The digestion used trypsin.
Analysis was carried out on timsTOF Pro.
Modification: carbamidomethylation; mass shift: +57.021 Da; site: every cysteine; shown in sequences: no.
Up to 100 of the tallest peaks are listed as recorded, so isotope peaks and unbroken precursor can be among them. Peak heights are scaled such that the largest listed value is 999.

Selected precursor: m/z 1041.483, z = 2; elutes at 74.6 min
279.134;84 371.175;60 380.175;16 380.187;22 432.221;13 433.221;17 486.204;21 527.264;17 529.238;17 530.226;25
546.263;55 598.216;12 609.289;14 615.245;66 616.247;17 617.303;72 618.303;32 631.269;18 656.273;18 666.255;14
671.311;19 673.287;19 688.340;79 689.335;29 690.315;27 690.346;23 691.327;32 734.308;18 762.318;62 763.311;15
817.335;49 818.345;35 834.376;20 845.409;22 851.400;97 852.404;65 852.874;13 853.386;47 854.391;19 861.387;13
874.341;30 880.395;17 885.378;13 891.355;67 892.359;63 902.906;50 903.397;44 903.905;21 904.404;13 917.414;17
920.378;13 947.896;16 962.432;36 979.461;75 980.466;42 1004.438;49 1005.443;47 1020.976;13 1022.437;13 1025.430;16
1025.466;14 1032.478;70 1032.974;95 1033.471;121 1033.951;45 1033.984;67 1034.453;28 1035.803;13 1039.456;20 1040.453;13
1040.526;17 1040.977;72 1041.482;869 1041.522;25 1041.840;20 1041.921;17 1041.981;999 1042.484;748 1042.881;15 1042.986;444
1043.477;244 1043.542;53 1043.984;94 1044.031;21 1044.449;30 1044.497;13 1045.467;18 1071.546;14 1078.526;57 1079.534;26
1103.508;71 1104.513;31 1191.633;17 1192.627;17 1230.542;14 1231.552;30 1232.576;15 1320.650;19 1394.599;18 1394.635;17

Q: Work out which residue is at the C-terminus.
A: Lysine (K).

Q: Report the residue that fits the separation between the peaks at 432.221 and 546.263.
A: The peaks are 114.042 apart, matching asparagine (N) with residue mass 114.043.

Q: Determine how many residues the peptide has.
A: 18 amino acid residues.

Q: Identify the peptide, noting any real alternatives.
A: CPLDEFELVQYAANNNGK
Confidence in the match: 0.99
Other possibilities: n/a

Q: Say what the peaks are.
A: y4 = 432.221, y5 = 546.263, y6 = 617.303, y7 = 688.340, y8 = 851.400, y9 = 979.461, y10 = 1078.526, y12 = 1320.650, b3 = 371.175, b4 = 486.204, b5 = 615.245, b6 = 762.318, b7 = 891.355, b8 = 1004.438, b9 = 1103.508, b10 = 1231.552, b11 = 1394.635, y5-NH3 = 529.238, y7-NH3 = 671.311, y8-NH3 = 834.376, y9-NH3 = 962.432, parent-H2O++ = 1032.478, parent++ = 1041.482, b5 M+1 = 616.247, y6 M+1 = 618.303, y8 M+1 = 852.404, b7 M+1 = 892.359, y9 M+1 = 980.466, b8 M+1 = 1005.443, parent-H2O++ M+1 = 1032.974, parent-H2O++ M+2 = 1033.471, y10 M+1 = 1079.534, b9 M+1 = 1104.513

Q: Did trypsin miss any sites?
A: Count: 0.

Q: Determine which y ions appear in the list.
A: y4, y5, y6, y7, y8, y9, y10 and y12.

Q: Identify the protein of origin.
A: DNA topoisomerase (BJG266_LOCUS58, A0A813YXG4, Adineta steineri), residues 665 to 682; the same sequence is also encoded elsewhere (other genes: 6).

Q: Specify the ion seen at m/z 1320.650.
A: The signal at m/z 1320.650 corresponds to y12, namely the last 12 residues (ELVQYAANNNGK), charge 1+.